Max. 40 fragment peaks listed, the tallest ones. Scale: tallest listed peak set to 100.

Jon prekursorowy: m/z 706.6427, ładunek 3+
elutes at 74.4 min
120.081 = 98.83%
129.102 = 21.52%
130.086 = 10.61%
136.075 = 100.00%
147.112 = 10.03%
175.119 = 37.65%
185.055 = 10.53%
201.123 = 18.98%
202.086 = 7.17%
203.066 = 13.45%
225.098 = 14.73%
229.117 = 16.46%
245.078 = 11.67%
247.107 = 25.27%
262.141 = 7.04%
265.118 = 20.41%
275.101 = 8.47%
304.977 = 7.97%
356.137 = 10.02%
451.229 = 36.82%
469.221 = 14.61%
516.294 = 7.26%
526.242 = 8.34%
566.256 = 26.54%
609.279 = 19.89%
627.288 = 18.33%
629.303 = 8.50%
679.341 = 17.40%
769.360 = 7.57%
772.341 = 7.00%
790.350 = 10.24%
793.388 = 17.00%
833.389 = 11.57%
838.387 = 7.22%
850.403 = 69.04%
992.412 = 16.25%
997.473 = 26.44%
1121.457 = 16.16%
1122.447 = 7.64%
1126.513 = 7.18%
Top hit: HSMLGTYSDEFGNLDFER, 99%
Calculated mass: 2116.9160 Da; Precursor error: -4.6 ppm; Cleavages seen: 14 of 17; From protein: DNA helicase MCM8 (Mcm8, Q9CWV1); Observed mass: 2116.906 Da
Ions assigned: immonium F 120.081, immonium Y 136.075, y1 175.119, SD-H2O internal 185.055, LD-CO internal 201.123, SD internal 203.066, b2 225.098, LD internal 229.117, DE internal 245.078, TY-H2O internal 247.107, TY internal 265.118, b3 356.137, y3 451.229, b4 469.221, b5 526.242, y4 566.256, b6-H2O 609.279, b6 627.288, y5 679.341, b7-H2O 772.341, b7 790.350, y6 793.388, y7 850.403, b9 992.412, y8 997.473, b10 1121.457, y9 1126.513

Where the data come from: The sample under study is from Mus musculus. Conditions of this sample: material: male germ cells; fraction: fraction 2. Digestion: trypsin. Recorded with HCD fragmentation (instrument: Q Exactive HF).